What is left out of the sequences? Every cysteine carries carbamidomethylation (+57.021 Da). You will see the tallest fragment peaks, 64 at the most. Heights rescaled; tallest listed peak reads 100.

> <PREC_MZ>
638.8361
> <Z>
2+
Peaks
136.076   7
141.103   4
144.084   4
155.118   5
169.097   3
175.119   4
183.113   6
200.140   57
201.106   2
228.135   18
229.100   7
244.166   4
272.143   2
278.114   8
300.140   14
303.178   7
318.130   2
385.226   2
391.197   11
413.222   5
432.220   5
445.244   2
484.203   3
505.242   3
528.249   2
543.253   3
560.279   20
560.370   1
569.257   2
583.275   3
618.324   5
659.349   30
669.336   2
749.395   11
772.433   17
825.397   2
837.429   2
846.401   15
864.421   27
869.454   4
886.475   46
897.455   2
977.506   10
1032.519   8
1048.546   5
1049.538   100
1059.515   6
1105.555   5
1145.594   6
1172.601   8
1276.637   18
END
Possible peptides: {"NIYNLVQEQR": "almost certain"}
Molecular formula: C55H89N17O18 | Precursor error: +0.4 ppm | Matched intensity: 66% | Backbone bonds with an ion: 8 of 9 | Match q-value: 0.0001 | Protein: Protein Red (LOC113494333, A0A7E5VJI1) | Position in protein: 212-221 | Taxon: Trichoplusia ni
Interpreted peaks: 136.076 is Y immonium, 175.119 is y1, 200.140 is a2, 228.135 is b2, 278.114 is internal-YN, 303.178 is y2, 391.197 is b3, 432.220 is y3, 505.242 is b4, 543.253 is y4-NH3, 560.279 is y4, 618.324 is b5, 659.349 is y5, 772.433 is y6, 869.454 is y7-NH3, 886.475 is y7, 1032.519 is y8-NH3, 1049.538 is y8, 1145.594 is y9-NH3

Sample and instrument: The study covers Spodoptera frugiperda and Trichoplusia ni. The sample: strain: High Five; material: cells; extract: tryptic peptides, high pH reversed-phase prefractionated; method: MaxQuant Andromeda peak list, HCD FTMS. Proteolysis: trypsin. Fragments with a clear isotope pattern were recalculated as singly charged ions.